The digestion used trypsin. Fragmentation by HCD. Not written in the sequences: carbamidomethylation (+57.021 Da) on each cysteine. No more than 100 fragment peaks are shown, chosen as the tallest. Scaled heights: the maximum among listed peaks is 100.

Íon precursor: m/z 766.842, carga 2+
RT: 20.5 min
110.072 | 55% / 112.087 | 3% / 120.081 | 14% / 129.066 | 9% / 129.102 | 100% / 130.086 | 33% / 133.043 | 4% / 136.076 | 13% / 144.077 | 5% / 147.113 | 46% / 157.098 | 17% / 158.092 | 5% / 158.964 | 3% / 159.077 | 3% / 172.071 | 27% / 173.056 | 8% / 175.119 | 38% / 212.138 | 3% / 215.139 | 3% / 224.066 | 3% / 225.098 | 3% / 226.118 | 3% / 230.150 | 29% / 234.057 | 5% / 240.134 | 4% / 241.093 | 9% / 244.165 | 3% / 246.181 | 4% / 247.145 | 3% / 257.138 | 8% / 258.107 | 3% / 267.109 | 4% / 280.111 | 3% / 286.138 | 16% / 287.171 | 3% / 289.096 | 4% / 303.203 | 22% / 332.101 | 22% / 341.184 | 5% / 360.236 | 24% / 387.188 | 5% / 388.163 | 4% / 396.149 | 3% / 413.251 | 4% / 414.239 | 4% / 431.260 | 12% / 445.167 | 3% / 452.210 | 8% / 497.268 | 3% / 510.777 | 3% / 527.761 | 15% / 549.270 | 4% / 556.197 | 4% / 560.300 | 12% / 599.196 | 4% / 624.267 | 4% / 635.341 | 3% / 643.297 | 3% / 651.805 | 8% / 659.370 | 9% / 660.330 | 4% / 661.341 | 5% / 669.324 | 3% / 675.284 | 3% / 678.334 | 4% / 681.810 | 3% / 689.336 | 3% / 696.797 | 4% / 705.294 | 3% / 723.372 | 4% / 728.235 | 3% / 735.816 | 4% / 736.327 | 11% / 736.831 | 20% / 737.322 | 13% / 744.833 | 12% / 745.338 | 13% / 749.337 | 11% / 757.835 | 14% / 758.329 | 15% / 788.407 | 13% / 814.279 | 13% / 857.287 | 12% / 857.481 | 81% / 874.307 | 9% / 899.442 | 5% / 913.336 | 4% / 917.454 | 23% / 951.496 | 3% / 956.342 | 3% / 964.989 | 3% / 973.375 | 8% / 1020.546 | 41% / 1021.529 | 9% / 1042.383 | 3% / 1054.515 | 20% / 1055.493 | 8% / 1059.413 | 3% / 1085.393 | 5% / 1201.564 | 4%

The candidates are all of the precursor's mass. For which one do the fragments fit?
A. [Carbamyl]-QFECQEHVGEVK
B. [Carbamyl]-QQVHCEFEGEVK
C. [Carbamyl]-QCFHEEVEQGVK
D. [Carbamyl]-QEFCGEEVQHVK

C
Ion types: b and y; matched: 3 for A, 3 for B, 15 for C and 3 for D.

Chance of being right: 99%
Fragment assignments:
110.072  immonium H
120.081  immonium F
129.102  y(1)-H2O
130.086  y(1)-NH3
133.043  immonium C(cam)
144.077  a(1)
147.113  y(1)
172.071  b(1)
246.181  y(2)
303.203  y(3)
332.101  b(2)
396.149  internal-HEE
413.251  y(4)-H2O
414.239  y(4)-NH3
431.260  y(4)
527.761  y(9)²⁺
560.300  y(5)
599.196  b(4)-NH3
659.370  y(6)
728.235  b(5)-NH3
757.835  precursor-H2O²⁺
758.329  precursor-NH3²⁺
788.407  y(7)
857.287  b(6)-NH3
874.307  b(6)
899.442  y(8)-H2O
917.454  y(8)
956.342  b(7)-NH3
973.375  b(7)
1054.515  y(9)
1085.393  b(8)-NH3
1201.564  y(10)